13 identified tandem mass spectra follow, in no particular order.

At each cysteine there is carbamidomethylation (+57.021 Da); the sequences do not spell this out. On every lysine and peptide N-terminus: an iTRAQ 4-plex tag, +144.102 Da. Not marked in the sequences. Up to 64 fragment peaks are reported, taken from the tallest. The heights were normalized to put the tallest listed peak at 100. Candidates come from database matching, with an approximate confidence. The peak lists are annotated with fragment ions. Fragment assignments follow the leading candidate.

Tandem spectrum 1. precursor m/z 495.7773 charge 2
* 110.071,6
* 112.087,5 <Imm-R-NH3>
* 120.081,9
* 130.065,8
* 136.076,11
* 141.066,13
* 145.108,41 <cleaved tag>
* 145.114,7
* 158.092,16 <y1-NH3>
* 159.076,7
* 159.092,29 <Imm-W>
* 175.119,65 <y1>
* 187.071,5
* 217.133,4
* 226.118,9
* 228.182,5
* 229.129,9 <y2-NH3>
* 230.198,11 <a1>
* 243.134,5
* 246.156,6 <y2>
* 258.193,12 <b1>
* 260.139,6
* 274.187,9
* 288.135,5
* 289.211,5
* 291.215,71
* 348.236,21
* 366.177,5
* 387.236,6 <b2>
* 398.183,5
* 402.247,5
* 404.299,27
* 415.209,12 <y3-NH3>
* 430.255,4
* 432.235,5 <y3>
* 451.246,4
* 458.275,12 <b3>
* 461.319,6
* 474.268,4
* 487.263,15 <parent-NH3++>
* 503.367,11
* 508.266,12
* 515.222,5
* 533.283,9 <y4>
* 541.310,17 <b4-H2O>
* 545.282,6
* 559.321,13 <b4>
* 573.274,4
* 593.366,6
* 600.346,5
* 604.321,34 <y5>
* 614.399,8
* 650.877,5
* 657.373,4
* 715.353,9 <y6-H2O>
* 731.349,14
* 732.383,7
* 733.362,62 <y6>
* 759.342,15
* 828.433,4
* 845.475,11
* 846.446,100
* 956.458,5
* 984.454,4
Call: IEATWAR 99%
Calculated mass: 989.5416 Da
Neutral mass: 989.540 Da
Order not shown by the fragments: none

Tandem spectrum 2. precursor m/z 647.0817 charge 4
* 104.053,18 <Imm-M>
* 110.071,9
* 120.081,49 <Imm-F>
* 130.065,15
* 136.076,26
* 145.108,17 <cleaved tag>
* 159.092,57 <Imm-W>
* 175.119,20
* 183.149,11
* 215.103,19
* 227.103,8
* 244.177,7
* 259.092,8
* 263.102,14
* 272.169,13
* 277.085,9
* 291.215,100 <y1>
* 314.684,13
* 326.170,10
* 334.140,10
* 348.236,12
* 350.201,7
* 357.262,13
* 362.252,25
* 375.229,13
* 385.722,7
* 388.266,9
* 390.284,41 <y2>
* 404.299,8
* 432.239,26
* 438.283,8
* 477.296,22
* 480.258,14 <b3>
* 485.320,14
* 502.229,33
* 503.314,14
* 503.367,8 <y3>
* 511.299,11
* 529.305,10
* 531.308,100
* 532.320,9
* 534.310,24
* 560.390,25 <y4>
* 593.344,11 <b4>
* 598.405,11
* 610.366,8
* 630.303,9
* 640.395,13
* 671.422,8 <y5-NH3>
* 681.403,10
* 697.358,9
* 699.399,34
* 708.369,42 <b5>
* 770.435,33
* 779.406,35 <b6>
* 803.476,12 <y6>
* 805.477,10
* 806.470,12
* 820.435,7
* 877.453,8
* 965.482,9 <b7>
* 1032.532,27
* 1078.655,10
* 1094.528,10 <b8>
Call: STFLDAWEAM(ox)EELVDQGLVK 99%
Calculated mass: 2584.2974 Da
Neutral mass: 2584.298 Da
Order not shown by the fragments: S1-F3, A9-V14, D15-Q16

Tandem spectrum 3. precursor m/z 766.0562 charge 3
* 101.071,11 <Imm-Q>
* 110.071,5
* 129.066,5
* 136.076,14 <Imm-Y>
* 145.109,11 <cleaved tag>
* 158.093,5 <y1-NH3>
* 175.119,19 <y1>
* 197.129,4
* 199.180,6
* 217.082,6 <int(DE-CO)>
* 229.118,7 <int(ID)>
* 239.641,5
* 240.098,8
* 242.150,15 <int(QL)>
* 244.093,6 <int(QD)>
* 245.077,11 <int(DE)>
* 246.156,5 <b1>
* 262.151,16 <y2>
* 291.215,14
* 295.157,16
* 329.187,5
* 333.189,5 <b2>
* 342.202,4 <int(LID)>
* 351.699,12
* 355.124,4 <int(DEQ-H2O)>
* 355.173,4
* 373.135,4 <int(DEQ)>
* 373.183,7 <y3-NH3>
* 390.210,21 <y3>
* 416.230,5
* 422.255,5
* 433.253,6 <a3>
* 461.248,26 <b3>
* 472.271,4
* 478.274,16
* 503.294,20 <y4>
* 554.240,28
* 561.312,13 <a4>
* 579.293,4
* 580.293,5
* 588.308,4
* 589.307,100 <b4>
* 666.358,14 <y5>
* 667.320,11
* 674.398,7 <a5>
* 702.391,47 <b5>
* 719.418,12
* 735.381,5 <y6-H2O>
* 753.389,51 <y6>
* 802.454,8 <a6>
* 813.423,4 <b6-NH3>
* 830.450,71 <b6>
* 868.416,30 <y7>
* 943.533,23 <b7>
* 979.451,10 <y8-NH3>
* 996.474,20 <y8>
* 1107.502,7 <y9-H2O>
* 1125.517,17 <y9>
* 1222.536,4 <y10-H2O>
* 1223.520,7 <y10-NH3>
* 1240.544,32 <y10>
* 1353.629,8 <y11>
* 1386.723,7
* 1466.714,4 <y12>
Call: TSQQLQLIDEQDSYIQSR 99%
Calculated mass: 2295.1465 Da
Neutral mass: 2295.147 Da
Order not shown by the fragments: none

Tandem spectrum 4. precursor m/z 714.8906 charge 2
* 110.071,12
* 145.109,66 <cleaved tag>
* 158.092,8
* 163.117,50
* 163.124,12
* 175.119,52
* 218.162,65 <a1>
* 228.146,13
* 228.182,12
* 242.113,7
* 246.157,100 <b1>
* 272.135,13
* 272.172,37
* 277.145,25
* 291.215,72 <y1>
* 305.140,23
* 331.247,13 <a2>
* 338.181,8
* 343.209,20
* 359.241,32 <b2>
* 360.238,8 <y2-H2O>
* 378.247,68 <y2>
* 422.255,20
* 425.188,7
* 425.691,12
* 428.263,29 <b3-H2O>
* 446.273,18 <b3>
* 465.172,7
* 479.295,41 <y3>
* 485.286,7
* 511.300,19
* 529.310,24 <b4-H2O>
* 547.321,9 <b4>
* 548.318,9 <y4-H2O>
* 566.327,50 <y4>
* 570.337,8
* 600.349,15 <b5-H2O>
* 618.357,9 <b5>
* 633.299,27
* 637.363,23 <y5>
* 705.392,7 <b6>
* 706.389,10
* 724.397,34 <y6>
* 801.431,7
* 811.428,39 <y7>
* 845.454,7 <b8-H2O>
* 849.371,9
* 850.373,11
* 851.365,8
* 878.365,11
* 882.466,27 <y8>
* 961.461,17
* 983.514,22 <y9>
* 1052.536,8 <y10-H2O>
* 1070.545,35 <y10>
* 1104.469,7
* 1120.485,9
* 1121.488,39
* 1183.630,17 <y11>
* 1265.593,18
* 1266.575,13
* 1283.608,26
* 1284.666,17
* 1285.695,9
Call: TISTASSASTSK 99%
Calculated mass: 1427.7711 Da
Neutral mass: 1427.767 Da
Order not shown by the fragments: none

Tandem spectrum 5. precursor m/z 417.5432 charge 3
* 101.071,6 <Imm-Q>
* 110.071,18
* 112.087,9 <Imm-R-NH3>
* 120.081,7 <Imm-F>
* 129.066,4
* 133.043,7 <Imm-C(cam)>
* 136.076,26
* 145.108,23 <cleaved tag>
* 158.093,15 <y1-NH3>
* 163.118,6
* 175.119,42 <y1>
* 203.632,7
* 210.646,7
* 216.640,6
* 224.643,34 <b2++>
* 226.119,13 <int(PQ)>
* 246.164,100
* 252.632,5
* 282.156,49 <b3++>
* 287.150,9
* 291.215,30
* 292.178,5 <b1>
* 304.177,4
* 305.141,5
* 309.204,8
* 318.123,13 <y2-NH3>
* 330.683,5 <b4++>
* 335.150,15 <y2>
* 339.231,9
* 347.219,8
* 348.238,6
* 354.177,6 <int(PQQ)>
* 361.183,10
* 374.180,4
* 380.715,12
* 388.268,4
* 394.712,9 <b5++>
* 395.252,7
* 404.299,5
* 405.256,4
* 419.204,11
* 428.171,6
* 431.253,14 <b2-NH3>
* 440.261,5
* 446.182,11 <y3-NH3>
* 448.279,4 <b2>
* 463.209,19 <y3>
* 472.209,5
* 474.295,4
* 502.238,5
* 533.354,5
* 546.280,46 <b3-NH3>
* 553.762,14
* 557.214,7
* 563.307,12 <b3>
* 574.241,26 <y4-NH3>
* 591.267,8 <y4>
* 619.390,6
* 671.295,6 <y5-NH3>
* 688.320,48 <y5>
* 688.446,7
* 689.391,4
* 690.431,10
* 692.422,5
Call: FRDPQQCR 99%
Calculated mass: 1249.6108 Da
Neutral mass: 1249.608 Da
Order not shown by the fragments: none

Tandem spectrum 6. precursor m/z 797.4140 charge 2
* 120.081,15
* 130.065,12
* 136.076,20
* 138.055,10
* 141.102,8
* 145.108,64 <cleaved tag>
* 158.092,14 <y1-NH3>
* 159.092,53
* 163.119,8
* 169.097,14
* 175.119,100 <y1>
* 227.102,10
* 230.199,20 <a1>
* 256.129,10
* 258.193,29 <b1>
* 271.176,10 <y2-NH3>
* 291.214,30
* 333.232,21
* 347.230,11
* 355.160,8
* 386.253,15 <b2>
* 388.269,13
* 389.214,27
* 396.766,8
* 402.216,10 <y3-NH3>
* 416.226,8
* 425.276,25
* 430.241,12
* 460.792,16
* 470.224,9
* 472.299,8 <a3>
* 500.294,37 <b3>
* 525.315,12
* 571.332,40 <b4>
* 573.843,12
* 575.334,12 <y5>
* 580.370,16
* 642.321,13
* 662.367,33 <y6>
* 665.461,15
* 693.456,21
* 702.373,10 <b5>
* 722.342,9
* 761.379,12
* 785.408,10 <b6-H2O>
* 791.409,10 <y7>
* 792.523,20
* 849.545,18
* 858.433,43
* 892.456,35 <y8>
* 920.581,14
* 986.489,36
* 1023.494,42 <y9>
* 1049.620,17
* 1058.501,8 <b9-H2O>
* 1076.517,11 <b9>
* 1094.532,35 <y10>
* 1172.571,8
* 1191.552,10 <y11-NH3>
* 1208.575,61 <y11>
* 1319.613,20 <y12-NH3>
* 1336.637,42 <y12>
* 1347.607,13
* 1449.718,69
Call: LQNAMTESGVMLR 99%
Calculated mass: 1592.8136 Da
Neutral mass: 1592.813 Da
Order not shown by the fragments: V10-L12

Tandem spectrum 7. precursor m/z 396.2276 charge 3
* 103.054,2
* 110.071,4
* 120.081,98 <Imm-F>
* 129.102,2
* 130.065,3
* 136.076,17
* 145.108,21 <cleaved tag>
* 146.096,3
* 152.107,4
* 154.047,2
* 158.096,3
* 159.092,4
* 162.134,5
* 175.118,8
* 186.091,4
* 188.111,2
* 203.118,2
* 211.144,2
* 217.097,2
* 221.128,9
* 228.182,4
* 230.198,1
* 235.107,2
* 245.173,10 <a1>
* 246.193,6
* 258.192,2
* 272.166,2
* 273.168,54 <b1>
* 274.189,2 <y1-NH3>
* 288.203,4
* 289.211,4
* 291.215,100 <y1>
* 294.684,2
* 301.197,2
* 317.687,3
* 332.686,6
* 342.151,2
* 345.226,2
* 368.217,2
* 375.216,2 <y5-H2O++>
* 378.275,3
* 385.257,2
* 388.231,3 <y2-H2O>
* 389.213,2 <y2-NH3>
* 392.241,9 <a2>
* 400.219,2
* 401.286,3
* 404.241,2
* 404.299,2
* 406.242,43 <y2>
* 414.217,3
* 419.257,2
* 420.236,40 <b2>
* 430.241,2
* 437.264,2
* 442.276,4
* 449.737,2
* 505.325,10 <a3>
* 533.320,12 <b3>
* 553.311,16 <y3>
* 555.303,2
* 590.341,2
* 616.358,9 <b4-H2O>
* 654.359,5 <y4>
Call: QFLTFDK 99%
Calculated mass: 1185.6637 Da
Neutral mass: 1185.661 Da
Order not shown by the fragments: none

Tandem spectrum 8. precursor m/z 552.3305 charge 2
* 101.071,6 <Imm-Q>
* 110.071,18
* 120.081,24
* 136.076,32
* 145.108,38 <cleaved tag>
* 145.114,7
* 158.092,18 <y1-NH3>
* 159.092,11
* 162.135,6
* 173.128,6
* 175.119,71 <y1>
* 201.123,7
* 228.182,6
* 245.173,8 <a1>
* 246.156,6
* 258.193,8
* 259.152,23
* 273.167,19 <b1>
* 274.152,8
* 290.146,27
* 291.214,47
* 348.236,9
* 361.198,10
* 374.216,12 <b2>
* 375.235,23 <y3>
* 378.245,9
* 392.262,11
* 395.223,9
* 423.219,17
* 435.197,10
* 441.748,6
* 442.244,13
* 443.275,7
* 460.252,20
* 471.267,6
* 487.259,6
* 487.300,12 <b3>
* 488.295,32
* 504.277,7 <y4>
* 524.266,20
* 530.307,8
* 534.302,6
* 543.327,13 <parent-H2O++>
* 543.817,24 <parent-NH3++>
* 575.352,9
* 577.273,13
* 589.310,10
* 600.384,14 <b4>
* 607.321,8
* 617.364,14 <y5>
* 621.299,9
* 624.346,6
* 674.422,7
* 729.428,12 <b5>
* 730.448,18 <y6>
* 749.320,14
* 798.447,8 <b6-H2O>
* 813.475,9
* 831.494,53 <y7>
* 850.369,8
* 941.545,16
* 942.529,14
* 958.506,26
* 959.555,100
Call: QTILESIR 99%
Calculated mass: 1102.6468 Da
Neutral mass: 1102.646 Da
Order not shown by the fragments: S6-I7

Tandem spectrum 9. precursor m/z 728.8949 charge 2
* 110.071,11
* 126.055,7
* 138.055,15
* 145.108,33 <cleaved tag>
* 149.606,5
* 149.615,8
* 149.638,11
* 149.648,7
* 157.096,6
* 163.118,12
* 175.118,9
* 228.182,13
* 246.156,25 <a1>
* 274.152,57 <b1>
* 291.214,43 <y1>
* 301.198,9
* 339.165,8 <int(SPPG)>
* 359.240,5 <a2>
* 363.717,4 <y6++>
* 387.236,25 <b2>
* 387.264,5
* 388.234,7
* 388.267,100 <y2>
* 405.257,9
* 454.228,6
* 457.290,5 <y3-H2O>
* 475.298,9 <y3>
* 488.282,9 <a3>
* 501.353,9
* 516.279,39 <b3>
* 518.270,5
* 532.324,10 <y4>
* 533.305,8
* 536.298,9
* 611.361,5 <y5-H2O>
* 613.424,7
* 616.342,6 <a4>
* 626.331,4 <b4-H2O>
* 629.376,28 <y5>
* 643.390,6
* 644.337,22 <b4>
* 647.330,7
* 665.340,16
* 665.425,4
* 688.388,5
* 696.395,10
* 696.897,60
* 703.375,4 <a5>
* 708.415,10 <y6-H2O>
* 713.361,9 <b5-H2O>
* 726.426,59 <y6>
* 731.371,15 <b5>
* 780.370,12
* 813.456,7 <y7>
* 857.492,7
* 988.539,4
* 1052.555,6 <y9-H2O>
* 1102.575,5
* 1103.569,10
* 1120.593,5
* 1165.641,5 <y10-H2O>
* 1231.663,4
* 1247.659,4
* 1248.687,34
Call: EIEQSPPGSPK 99%
Calculated mass: 1455.7813 Da
Neutral mass: 1455.775 Da
Order not shown by the fragments: none

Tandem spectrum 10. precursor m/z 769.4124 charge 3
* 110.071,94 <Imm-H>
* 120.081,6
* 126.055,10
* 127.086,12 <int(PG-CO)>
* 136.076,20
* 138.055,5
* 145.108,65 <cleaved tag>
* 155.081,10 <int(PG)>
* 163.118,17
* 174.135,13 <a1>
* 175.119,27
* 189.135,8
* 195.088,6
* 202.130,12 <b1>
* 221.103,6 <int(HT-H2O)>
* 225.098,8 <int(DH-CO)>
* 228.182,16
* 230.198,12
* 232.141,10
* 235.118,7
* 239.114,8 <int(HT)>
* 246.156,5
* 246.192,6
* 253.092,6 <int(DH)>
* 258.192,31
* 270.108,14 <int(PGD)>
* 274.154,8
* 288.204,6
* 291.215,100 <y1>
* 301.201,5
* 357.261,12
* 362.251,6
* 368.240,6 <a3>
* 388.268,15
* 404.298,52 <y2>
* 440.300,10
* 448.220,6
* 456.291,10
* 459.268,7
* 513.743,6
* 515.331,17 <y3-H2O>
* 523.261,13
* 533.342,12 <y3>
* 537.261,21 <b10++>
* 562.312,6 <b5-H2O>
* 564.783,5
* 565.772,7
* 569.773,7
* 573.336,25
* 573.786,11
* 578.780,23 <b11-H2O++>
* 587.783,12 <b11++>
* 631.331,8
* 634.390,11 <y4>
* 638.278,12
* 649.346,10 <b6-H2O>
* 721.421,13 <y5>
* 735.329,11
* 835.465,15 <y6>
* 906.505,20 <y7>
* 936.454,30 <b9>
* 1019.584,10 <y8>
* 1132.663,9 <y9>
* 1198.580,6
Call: GPPPSSPGDHTLLANSTELK 99%
Calculated mass: 2305.2158 Da
Neutral mass: 2305.215 Da
Order not shown by the fragments: P2-D9

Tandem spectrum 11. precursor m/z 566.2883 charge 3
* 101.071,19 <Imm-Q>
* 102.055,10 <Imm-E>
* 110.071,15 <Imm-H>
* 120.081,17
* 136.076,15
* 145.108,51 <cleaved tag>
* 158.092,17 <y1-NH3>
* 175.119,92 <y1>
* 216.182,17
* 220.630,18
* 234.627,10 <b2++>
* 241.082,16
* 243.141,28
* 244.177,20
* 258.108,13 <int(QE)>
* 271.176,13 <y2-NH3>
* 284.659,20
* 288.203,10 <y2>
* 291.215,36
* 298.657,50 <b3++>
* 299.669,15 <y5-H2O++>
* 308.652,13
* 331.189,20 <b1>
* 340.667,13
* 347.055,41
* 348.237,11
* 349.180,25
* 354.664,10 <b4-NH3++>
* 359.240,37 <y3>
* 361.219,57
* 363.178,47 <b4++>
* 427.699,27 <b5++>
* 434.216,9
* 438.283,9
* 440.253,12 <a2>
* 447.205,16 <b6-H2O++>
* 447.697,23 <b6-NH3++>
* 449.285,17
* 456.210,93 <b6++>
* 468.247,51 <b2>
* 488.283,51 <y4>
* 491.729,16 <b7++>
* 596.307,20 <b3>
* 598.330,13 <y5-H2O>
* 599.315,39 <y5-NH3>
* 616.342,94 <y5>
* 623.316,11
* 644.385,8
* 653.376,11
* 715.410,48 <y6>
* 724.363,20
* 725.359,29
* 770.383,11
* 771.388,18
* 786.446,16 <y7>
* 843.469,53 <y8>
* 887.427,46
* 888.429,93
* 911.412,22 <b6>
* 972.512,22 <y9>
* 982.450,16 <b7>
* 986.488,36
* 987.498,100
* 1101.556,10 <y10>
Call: WHQEEGAVQEALR 99%
Calculated mass: 1695.8451 Da
Neutral mass: 1695.843 Da
Order not shown by the fragments: none

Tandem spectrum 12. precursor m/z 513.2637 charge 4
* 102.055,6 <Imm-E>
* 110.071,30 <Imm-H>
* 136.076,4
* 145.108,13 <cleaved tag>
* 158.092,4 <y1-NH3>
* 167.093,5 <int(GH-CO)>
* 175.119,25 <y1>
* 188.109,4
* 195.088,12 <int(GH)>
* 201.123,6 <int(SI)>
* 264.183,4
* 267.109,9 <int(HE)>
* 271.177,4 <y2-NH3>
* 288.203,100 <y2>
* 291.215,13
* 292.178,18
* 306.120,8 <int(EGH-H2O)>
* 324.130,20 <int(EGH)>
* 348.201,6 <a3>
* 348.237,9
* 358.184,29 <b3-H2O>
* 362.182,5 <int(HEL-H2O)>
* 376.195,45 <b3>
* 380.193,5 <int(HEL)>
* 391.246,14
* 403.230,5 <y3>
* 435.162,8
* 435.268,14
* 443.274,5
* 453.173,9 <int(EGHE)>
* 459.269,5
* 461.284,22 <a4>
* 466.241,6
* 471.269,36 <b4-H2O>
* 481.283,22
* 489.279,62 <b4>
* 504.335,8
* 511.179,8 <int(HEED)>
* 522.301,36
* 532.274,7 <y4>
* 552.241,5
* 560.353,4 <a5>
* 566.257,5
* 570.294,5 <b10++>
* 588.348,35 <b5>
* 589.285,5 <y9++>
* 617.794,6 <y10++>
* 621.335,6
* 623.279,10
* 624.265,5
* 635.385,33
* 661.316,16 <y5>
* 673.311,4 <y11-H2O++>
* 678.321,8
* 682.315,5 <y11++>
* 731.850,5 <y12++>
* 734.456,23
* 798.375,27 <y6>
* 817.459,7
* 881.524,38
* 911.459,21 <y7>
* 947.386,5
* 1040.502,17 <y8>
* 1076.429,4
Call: SGSIVVEGHELHEEDIR 99%
Calculated mass: 2049.0249 Da
Neutral mass: 2049.026 Da
Order not shown by the fragments: S1-S3

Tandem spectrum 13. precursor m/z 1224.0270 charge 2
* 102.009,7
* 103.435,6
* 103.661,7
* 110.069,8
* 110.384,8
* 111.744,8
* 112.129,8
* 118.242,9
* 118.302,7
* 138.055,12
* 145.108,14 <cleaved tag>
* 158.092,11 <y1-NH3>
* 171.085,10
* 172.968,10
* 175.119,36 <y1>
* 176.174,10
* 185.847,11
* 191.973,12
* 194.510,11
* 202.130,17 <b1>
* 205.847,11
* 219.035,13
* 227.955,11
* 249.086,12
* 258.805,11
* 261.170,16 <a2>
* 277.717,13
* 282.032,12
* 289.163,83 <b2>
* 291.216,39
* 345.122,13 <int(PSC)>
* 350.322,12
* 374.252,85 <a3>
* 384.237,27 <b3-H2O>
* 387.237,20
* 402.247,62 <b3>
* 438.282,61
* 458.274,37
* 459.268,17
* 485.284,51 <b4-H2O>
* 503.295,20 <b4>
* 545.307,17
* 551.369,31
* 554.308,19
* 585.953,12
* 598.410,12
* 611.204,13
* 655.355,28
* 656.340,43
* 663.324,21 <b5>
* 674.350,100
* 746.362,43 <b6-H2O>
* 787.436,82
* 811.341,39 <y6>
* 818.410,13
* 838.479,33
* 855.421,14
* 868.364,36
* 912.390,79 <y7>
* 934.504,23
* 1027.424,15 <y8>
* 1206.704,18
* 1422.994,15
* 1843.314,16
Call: GSITCTYYGWSDTPSCYER 99%
Calculated mass: 2446.0327 Da
Neutral mass: 2446.039 Da
Order not shown by the fragments: T6-S11, P14-E18

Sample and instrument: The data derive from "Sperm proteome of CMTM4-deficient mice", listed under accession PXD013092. This one is from Mus musculus. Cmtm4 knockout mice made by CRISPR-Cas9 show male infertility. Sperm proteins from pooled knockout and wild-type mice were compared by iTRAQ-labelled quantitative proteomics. The sample: material: sperm; itraq mix: Cmtm4 knockout and wild type. Digest: trypsin. Analysis was carried out on Q Exactive.